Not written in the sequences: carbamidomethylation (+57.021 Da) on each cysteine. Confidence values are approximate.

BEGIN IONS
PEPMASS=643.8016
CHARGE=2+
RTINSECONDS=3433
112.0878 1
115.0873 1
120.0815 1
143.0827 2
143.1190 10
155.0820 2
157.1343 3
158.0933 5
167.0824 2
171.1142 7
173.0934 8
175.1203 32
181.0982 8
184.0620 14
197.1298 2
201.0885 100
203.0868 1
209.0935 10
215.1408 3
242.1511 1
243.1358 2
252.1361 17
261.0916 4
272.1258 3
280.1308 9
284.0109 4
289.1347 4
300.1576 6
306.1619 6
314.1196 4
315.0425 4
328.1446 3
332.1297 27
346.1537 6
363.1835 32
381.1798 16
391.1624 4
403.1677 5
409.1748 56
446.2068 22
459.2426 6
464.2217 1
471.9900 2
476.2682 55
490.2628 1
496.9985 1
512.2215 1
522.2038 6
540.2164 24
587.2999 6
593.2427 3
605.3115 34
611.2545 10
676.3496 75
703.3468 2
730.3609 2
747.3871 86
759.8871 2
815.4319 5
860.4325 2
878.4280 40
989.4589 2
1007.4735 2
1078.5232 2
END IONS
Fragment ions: y1 (175.1203), y2 (306.1619), y3 (363.1835), y4 (476.2682), y5 (605.3115), y6 (676.3496), y7 (747.3871), y8 (878.4280), y9 (1007.4735), b2 (209.0935), b3 (280.1308), b4 (409.1748), b5 (540.2164), b6 (611.2545), y1-NH3 (158.0933), y2-NH3 (289.1347), y3-NH3 (346.1537), y4-NH3 (459.2426), y5-H2O (587.2999), y7-NH3 (730.3609), y9-H2O (989.4589), b4-H2O (391.1624), b5-H2O (522.2038), b6-H2O (593.2427), a2 (181.0982), a3 (252.1361), a4 (381.1798), a5 (512.2215), internal AA-CO (115.0873), internal AA (143.0827), internal LG-CO (143.1190), internal LG (171.1142), internal AE-CO (173.0934), internal AE (201.0885), internal MA (203.0868), internal EL-CO (215.1408), internal EL (243.1358), internal EM (261.0916), internal AAE (272.1258), internal ELG (300.1576), internal AEM-H2O (314.1196), internal AEM (332.1297), internal AEMA (403.1677), imm. R-NH3 (112.0878)
Rank 1: (-17.03)-QPAEMAAELGMR
Match confidence: near certain, 99%
Other contenders: none in contention
Mods: cyclisation to pyroglutamate on the N-terminus
Chemical formula: C53H87N15O18S2
Mass error: +7.1 ppm
Cleavages seen: 10 of 11
Organism: Homo sapiens
Observed mass: 1285.589 Da
Residues the ladder does not order: Q1-P2

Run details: Sample from Homo sapiens. The enzyme used for digestion was trypsin. The method of fragmentation was HCD.